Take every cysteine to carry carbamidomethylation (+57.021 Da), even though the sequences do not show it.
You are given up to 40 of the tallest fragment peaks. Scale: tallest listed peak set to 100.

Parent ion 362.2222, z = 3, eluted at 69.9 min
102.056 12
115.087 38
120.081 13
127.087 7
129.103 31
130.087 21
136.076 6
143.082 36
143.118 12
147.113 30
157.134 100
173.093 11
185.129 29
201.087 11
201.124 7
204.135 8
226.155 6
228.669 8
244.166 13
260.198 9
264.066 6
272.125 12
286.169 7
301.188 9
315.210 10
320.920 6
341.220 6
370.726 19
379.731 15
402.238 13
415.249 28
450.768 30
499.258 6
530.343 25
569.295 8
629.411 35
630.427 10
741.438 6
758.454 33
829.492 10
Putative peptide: ALAAEVNRLK
Posterior probability: 99%
Formula: C47H85N15O14
Theoretical neutral mass: 1083.6400 Da
Intensity explained: 78%
Protein match: Desmin (DES, P17661)
Location: 135-144
Precursor neutral mass: 1083.645 Da
Stretches of unproven order: A1-L2, N7-R8
Fragment ions: {"Imm-E": 102.056, "internal AA-CO": 115.087, "y1-H2O": 129.103, "y1-NH3": 130.087, "internal AA": 143.082, "y1": 147.113, "a2": 157.134, "internal AE-CO": 173.093, "b2": 185.129, "internal AE": 201.087, "y2": 260.198, "internal AAE": 272.125, "y5^2": 315.210, "y6-H2O^2": 370.726, "y6^2": 379.731, "y7^2": 415.249, "y8^2": 450.768, "y4": 530.343, "y5": 629.411, "y6": 758.454, "y7": 829.492}

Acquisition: Origin (species): Homo sapiens. Sample conditions: material: colorectal tissue, microdissected cells (FFPE); clinical group: normal mucosa. The fragments were produced by HCD.